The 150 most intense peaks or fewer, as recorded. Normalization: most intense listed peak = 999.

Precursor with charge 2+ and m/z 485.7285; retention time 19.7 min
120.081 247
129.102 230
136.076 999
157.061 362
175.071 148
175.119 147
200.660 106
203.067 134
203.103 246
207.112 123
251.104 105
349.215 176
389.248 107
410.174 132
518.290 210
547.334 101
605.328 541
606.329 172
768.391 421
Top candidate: SDYSETLR (confident, 99%)
Mods: none
Formula: C40H63N11O17
Explained intensity: 63%
From protein: Aminopeptidase NAALADL1 (NAALADL1, Q9UQQ1)
Protein positions: 590-597
Protein's organism: Homo sapiens
Precursor neutral mass: 969.442 Da
Specificity: one end was not made by the enzyme
Identified fragments:
136.076,imm(Y)
605.328,y(5)
768.391,y(6)
518.290,y(4)
606.329,y(5) isotope
175.071,a(2)
175.119,y(1)
203.067,b(2)
389.248,y(3)
251.104,YS internal

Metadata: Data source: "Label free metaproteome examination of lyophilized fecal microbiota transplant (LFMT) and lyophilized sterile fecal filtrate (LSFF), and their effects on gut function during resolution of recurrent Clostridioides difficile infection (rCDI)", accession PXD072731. Taxon: Homo sapiens. The proteins underwent trypsin digestion. Fragmentation by HCD; spectra measured on Orbitrap Exploris 480.